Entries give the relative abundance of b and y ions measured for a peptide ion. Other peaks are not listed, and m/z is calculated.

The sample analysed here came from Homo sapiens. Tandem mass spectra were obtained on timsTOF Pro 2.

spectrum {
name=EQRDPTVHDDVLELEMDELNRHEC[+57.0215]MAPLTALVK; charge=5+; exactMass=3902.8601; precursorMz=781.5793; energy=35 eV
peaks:
m/z = 371.247 intensity = 0.32 id = y7 2+
m/z = 472.286 intensity = 1.00 id = y9 2+
m/z = 482.236 intensity = 0.40 id = b8 2+
m/z = 529.237 intensity = 0.35 id = b4
m/z = 597.263 intensity = 0.40 id = b10 2+
m/z = 644.434 intensity = 0.13 id = y6
m/z = 646.797 intensity = 0.51 id = b11 2+
m/z = 741.487 intensity = 0.36 id = y7
m/z = 767.860 intensity = 0.74 id = b13 2+
m/z = 812.524 intensity = 0.45 id = y8
m/z = 826.405 intensity = 0.38 id = b7
m/z = 876.966 intensity = 0.34 id = y15 2+
m/z = 999.001 intensity = 0.16 id = y17 2+
m/z = 1129.042 intensity = 0.26 id = y19 2+
m/z = 1185.584 intensity = 0.34 id = y20 2+
}

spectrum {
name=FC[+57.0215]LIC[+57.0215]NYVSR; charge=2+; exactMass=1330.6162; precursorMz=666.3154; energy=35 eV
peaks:
m/z = 262.151 intensity = 0.18 id = y2
m/z = 308.106 intensity = 0.33 id = b2
m/z = 361.219 intensity = 0.47 id = y3
m/z = 421.190 intensity = 0.39 id = b3
m/z = 524.283 intensity = 0.15 id = y4
m/z = 534.274 intensity = 0.20 id = b4
m/z = 638.326 intensity = 0.19 id = y5
m/z = 798.356 intensity = 1.00 id = y6
m/z = 911.440 intensity = 0.51 id = y7
m/z = 971.411 intensity = 0.09 id = b7
m/z = 1024.524 intensity = 0.70 id = y8
m/z = 1184.555 intensity = 0.04 id = y9
}

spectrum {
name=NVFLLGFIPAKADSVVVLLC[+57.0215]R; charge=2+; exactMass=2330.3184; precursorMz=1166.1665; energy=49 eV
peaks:
m/z = 361.187 intensity = 1.00 id = b3
m/z = 448.234 intensity = 0.95 id = y3
m/z = 791.445 intensity = 0.27 id = b7
m/z = 904.529 intensity = 0.70 id = b8
m/z = 945.555 intensity = 0.30 id = y8
m/z = 1427.804 intensity = 0.25 id = y13
}

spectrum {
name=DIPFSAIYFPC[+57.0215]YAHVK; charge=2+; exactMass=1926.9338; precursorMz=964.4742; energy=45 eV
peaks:
m/z = 229.118 intensity = 0.32 id = b2
m/z = 326.171 intensity = 0.57 id = b3
m/z = 383.240 intensity = 0.19 id = y3
m/z = 454.277 intensity = 0.20 id = y4
m/z = 473.239 intensity = 0.17 id = b4
m/z = 560.271 intensity = 0.42 id = b5
m/z = 617.341 intensity = 0.08 id = y5
m/z = 631.309 intensity = 0.65 id = b6
m/z = 744.393 intensity = 0.19 id = b7
m/z = 777.371 intensity = 0.49 id = y6
m/z = 874.424 intensity = 1.00 id = y7
m/z = 907.456 intensity = 0.08 id = b8
m/z = 1021.492 intensity = 0.51 id = y8
m/z = 1054.524 intensity = 0.18 id = b9
m/z = 1184.556 intensity = 0.62 id = y9
m/z = 1297.640 intensity = 0.10 id = y10
m/z = 1368.677 intensity = 0.21 id = y11
m/z = 1455.709 intensity = 0.16 id = y12
m/z = 1699.830 intensity = 0.17 id = y14
}

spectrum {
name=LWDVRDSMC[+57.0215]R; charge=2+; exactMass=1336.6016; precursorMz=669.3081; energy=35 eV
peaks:
m/z = 300.171 intensity = 0.60 id = b2
m/z = 415.198 intensity = 0.37 id = b3
m/z = 553.222 intensity = 0.14 id = y4
m/z = 668.249 intensity = 0.29 id = y5
m/z = 670.367 intensity = 0.14 id = b5
m/z = 785.394 intensity = 0.48 id = b6
m/z = 872.426 intensity = 1.00 id = b7
m/z = 1003.467 intensity = 0.14 id = b8
}

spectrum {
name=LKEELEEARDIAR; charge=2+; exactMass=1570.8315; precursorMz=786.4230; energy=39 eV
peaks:
m/z = 359.240 intensity = 1.00 id = y3
m/z = 474.267 intensity = 0.88 id = y4
m/z = 959.490 intensity = 0.58 id = y8
m/z = 1213.606 intensity = 0.55 id = b10
m/z = 1330.660 intensity = 0.67 id = y11
m/z = 1397.727 intensity = 0.25 id = b12
}

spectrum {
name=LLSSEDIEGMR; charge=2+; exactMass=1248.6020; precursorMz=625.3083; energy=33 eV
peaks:
m/z = 227.175 intensity = 0.09 id = b2
m/z = 306.159 intensity = 0.20 id = y2
m/z = 314.207 intensity = 0.04 id = b3
m/z = 363.181 intensity = 0.40 id = y3
m/z = 492.223 intensity = 0.31 id = y4
m/z = 605.308 intensity = 0.19 id = y5
m/z = 645.309 intensity = 0.08 id = b6
m/z = 720.334 intensity = 0.14 id = y6
m/z = 758.393 intensity = 0.19 id = b7
m/z = 849.377 intensity = 0.08 id = y7
m/z = 936.409 intensity = 0.32 id = y8
m/z = 1023.441 intensity = 1.00 id = y9
m/z = 1136.525 intensity = 0.23 id = y10
}

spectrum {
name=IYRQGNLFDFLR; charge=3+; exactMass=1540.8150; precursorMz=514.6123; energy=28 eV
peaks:
m/z = 423.235 intensity = 0.81 id = b7 2+
m/z = 433.256 intensity = 0.73 id = b3
m/z = 435.271 intensity = 0.30 id = y3
m/z = 550.298 intensity = 0.64 id = y4
m/z = 618.336 intensity = 0.16 id = b5
m/z = 633.341 intensity = 0.16 id = y10 2+
m/z = 697.367 intensity = 1.00 id = y5
m/z = 714.873 intensity = 0.78 id = y11 2+
m/z = 732.379 intensity = 0.57 id = b6
}

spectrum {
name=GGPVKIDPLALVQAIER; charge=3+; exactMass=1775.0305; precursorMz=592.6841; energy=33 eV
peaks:
m/z = 382.719 intensity = 0.65 id = b8 2+
m/z = 417.246 intensity = 0.33 id = y3
m/z = 439.261 intensity = 0.41 id = b9 2+
m/z = 439.266 intensity = 0.49 id = b5
m/z = 474.779 intensity = 0.44 id = b10 2+
m/z = 488.283 intensity = 0.24 id = y4
m/z = 531.321 intensity = 0.26 id = b11 2+
m/z = 552.350 intensity = 0.49 id = b6
m/z = 616.341 intensity = 1.00 id = y5
m/z = 667.377 intensity = 0.37 id = b7
m/z = 715.410 intensity = 0.39 id = y6
m/z = 764.430 intensity = 0.12 id = b8
m/z = 828.494 intensity = 0.22 id = y7
m/z = 877.514 intensity = 0.13 id = b9
m/z = 899.531 intensity = 0.55 id = y8
m/z = 948.551 intensity = 0.86 id = b10
m/z = 1061.635 intensity = 0.49 id = b11
}

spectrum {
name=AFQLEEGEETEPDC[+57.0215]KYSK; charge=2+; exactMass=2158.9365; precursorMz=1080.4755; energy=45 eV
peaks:
m/z = 347.171 intensity = 1.00 id = b3
m/z = 397.208 intensity = 0.75 id = y3
m/z = 460.255 intensity = 0.93 id = b4
m/z = 685.334 intensity = 0.35 id = y5
m/z = 775.362 intensity = 0.57 id = b7
m/z = 800.361 intensity = 0.77 id = y6
m/z = 897.413 intensity = 0.67 id = y7
m/z = 904.405 intensity = 0.47 id = b8
m/z = 1127.504 intensity = 0.22 id = y9
m/z = 1263.538 intensity = 0.67 id = b11
m/z = 1442.610 intensity = 0.43 id = y12
m/z = 1475.617 intensity = 0.73 id = b13
}

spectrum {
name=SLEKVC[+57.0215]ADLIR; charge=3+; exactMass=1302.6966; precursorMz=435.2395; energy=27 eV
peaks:
m/z = 175.119 intensity = 0.80 id = y1
m/z = 401.287 intensity = 0.62 id = y3
m/z = 516.314 intensity = 0.80 id = y4
m/z = 587.351 intensity = 1.00 id = y5
m/z = 747.382 intensity = 0.24 id = y6
m/z = 846.450 intensity = 0.32 id = y7
m/z = 974.545 intensity = 0.13 id = y8
}

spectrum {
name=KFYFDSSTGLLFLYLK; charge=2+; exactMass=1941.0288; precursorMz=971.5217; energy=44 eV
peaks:
m/z = 260.197 intensity = 0.14 id = y2
m/z = 423.260 intensity = 0.42 id = y3
m/z = 439.234 intensity = 0.15 id = b3
m/z = 586.302 intensity = 0.35 id = b4
m/z = 701.329 intensity = 1.00 id = b5
m/z = 788.361 intensity = 0.12 id = b6
m/z = 1154.682 intensity = 0.12 id = y10
m/z = 1241.714 intensity = 0.13 id = y11
m/z = 1406.699 intensity = 0.12 id = b12
}

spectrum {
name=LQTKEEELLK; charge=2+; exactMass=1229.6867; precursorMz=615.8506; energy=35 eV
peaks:
m/z = 343.198 intensity = 0.58 id = b3
m/z = 373.281 intensity = 0.55 id = y3
m/z = 502.324 intensity = 0.86 id = y4
m/z = 729.378 intensity = 0.36 id = b6
m/z = 760.409 intensity = 0.48 id = y6
m/z = 858.420 intensity = 0.22 id = b7
m/z = 971.504 intensity = 0.36 id = b8
m/z = 989.551 intensity = 1.00 id = y8
}

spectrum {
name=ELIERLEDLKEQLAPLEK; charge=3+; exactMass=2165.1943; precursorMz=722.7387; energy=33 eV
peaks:
m/z = 243.134 intensity = 0.40 id = b2
m/z = 335.710 intensity = 0.24 id = y6 2+
m/z = 389.239 intensity = 0.29 id = y3
m/z = 464.261 intensity = 0.59 id = y8 2+
m/z = 486.292 intensity = 0.46 id = y4
m/z = 528.308 intensity = 0.45 id = y9 2+
m/z = 557.329 intensity = 0.70 id = y5
m/z = 584.850 intensity = 0.75 id = y10 2+
m/z = 620.351 intensity = 0.23 id = b10 2+
m/z = 641.362 intensity = 0.33 id = b5
m/z = 642.364 intensity = 0.12 id = y11 2+
m/z = 670.413 intensity = 1.00 id = y6
m/z = 684.872 intensity = 0.12 id = b11 2+
m/z = 798.472 intensity = 0.25 id = y7
m/z = 805.443 intensity = 0.25 id = b13 2+
m/z = 840.962 intensity = 0.42 id = b14 2+
m/z = 841.478 intensity = 0.25 id = y14 2+
m/z = 927.515 intensity = 0.45 id = y8
m/z = 946.030 intensity = 0.34 id = b16 2+
m/z = 962.541 intensity = 0.10 id = y16 2+
m/z = 998.515 intensity = 0.28 id = b8
m/z = 1111.599 intensity = 0.24 id = b9
m/z = 1239.694 intensity = 0.10 id = b10
}